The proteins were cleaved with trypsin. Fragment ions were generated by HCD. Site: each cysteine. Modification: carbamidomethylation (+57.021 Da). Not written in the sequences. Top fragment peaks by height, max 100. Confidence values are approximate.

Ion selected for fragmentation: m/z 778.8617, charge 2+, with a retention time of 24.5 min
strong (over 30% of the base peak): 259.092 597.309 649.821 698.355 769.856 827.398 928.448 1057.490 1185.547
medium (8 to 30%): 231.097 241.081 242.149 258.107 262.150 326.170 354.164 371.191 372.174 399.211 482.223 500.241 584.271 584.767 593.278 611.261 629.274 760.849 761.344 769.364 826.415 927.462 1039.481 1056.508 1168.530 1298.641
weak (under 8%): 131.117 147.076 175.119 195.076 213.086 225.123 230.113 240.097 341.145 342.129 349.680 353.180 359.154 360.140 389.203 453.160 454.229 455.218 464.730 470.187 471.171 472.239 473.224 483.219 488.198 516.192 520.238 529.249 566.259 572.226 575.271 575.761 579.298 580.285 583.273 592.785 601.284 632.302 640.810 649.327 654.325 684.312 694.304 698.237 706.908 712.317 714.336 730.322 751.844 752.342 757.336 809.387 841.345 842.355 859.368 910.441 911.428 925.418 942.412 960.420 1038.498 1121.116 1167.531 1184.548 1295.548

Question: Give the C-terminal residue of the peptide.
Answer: R = arginine.

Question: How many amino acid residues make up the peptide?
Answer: It has 13 residues.

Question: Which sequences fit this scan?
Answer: EEIQETQ[+0.9840]TPTHSR [firm]

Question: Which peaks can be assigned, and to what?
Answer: 175.119: y(1), 230.113: internal QE-CO, 231.097: a(2), 240.097: internal QE-H2O, 241.081: b(2)-H2O, 242.149: internal IQ, 258.107: internal QE, 259.092: b(2), 262.150: y(2), 341.145: internal QET-H2O, 342.129: internal ETQ[+0.9840]-H2O, 349.680: y(6)^2, 353.180: internal EIQ-H2O, 354.164: b(3)-H2O, 359.154: internal QET, 360.140: internal ETQ[+0.9840], 371.191: internal EIQ, 372.174: b(3), 399.211: y(3), 464.730: y(8)^2, 472.239: a(4), 482.223: b(4)-H2O, 488.198: internal QETQ[+0.9840], 500.241: b(4), 520.238: y(9)-H2O^2, 529.249: y(9)^2, 579.298: y(5)-H2O, 580.285: y(5)-NH3, 584.271: y(10)-H2O^2, 584.767: y(10)-NH3^2, 593.278: y(10)^2, 597.309: y(5), 601.284: a(5), 611.261: b(5)-H2O, 629.274: b(5), 640.810: y(11)-H2O^2, 649.821: y(11)^2, 698.355: y(6), 712.317: b(6)-H2O, 714.336: y(12)^2, 730.322: b(6), 769.856: parent-H2O^2, 809.387: y(7)-H2O, 827.398: y(7), 841.345: b(7)-H2O, 859.368: b(7), 910.441: y(8)-H2O, 911.428: y(8)-NH3, 928.448: y(8), 942.412: b(8)-H2O, 960.420: b(8), 1039.481: y(9)-H2O, 1057.490: y(9), 1167.531: y(10)-H2O, 1168.530: y(10)-NH3, 1185.547: y(10), 1298.641: y(11)

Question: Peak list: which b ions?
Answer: b2, b3, b4, b5, b6, b7 and b8.